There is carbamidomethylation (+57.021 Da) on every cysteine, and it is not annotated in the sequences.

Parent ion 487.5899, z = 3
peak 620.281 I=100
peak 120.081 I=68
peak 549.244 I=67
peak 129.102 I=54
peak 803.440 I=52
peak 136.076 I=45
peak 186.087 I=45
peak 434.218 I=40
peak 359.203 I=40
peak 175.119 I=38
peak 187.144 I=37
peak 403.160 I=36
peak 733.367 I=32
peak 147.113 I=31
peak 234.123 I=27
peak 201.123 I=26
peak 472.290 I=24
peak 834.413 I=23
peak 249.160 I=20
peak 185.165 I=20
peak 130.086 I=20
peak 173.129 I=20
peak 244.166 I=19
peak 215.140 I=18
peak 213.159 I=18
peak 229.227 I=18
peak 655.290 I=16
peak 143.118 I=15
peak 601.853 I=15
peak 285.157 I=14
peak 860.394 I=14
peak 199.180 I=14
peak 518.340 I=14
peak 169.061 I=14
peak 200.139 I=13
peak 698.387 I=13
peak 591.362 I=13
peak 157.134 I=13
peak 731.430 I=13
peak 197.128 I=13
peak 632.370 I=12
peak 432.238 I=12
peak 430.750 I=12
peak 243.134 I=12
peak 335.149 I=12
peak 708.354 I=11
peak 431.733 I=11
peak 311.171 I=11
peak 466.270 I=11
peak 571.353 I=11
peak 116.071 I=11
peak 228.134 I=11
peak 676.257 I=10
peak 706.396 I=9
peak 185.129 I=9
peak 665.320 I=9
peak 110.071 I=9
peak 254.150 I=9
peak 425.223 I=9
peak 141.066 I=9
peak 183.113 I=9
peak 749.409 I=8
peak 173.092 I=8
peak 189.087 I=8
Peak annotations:
175.119	y(1)
335.149	y(2)
434.218	y(3)
549.244	y(4)
620.281	y(5)
733.367	y(6)
834.413	y(7)
186.087	b(2)
285.157	b(3)
169.061	b(2)-17
228.134	int VAG
Likeliest peptide: ANVAGTLTLADVCR
Est. probability: 0.99
Next best: none close
Mods: only the fixed ones
Molecular formula: C60H105N19O21S
Calculated mass: 1459.7453 Da
Precursor mass error: +1.7 ppm
Bond coverage: 9 of 13
Source protein: Trifunctional UDP-glucose 4,6-dehydratase/UDP-4-keto-6-deoxy-D-glucose 3,5-epimerase/UDP-4-keto-L-rhamnose-reductase RHM1 (RHM1, Q9SYM5)
Measured neutral mass: 1459.748 Da

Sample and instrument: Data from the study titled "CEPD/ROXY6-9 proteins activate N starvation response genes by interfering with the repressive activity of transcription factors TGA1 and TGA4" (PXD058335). Sample species: Arabidopsis thaliana. The sample: strain: Col-0; material: root; treatment: biotin 150 µM, 1 h; extract: streptavidin pull-down of biotinylated proteins. Proteins were proteolysed with trypsin. The experiment used Q Exactive HF as its mass spectrometer. The software merged each recognised isotope cluster into one peak at charge 1.